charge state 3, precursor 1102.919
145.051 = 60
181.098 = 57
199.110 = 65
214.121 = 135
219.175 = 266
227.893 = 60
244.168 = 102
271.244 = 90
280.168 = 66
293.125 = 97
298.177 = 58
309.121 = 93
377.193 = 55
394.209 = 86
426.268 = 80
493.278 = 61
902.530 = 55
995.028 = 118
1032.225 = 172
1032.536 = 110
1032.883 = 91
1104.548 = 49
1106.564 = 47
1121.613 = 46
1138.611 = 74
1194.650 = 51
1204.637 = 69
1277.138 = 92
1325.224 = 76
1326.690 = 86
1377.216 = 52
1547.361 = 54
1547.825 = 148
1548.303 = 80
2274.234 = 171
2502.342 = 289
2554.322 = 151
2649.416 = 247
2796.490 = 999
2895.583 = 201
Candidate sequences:
1. VNPTVFFDIAVDGEPLGRVSFELFADKVPK (90%)
PTMs: none | Formula: C155H236N36O44 | Calculated mass: 3305.7336 Da | Intensity explained: 49% | Backbone bonds with an ion: 6 of 29 | Source protein: Peptidyl-prolyl cis-trans isomerase A (PPIA, P62937) | Measured neutral mass: 3305.735 Da
Ions assigned:
2796.490  y(25)
2502.342  y(23)
2649.416  y(24)
2274.234  y(21)
214.121  b(2)
244.168  y(2)
394.209  b(4)-H2O
1325.224  y(24) 2+
280.168  internal PTV-H2O
199.110  internal PT
493.278  b(5)-H2O
298.177  internal PTV
181.098  internal PT-H2O

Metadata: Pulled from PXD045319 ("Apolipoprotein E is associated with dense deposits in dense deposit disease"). Sample source (organism): Homo sapiens. The sample: material: laser-microdissected glomeruli (FFPE kidney biopsy); clinical group: dense deposit disease. Cleavage enzyme: trypsin.